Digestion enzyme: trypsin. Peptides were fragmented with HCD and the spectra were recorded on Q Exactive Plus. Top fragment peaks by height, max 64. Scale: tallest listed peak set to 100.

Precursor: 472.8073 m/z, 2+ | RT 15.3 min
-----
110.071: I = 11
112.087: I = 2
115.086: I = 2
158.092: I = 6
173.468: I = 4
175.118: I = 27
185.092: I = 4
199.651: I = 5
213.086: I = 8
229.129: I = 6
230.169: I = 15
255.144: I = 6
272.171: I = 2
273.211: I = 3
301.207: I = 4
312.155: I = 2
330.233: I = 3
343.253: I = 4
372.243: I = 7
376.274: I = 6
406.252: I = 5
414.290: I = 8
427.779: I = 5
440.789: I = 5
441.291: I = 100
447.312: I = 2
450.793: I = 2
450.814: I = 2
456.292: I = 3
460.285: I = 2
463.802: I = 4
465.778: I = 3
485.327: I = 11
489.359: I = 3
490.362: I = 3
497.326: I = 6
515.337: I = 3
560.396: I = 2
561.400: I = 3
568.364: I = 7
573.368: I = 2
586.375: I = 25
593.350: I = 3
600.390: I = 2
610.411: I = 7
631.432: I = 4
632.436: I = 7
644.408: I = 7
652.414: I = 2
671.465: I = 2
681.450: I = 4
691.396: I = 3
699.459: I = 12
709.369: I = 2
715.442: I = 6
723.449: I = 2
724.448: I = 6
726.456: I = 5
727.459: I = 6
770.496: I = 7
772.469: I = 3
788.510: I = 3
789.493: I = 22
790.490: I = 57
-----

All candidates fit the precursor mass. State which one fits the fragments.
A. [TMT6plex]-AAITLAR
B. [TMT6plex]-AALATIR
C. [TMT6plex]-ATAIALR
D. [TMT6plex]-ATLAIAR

Choice A ([TMT6plex]-AAITLAR).

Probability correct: 0.99
Fragment annotation: {"immonium R-17": 112.087, "y1-17": 158.092, "y1": 175.118, "y2-17": 229.129, "whole tag": 230.169, "a1": 273.211, "b1": 301.207, "b2": 372.243, "y4": 460.285, "precursor-18(2+)": 463.802, "b3": 485.327, "b4-18": 568.364, "y5": 573.368, "b4": 586.375, "y6": 644.408, "a5": 671.465, "b5-18": 681.450, "b5": 699.459, "b6": 770.496}